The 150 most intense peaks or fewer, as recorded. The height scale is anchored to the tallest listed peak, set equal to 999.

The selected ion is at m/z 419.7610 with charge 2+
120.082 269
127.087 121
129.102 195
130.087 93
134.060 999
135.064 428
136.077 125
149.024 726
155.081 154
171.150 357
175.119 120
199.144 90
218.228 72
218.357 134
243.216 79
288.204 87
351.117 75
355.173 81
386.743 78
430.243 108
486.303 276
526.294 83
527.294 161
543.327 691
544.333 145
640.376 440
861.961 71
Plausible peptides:
- VVPGPTRL (98%)
Mods: none
Calculated mass: 837.5072 Da
Matched intensity: 35%
Bond coverage: 4 of 7
Specificity: one end was not made by the enzyme
Order not fixed by the main ion series: P5-T6, R7-L8
Labelled peaks:
288.204  y2+
486.303  y4+
543.327  y5+
640.376  y6+
199.144  b2+
526.294  y5-NH3+
171.150  a2+
544.333  y5+ iso1

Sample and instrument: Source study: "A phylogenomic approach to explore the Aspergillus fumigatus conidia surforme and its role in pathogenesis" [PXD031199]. The sample: material: conidial surface peptides (trypsin shaving); medium: potato dextrose agar. The peptides come from proteins digested with trypsin. The data come from Q Exactive HF.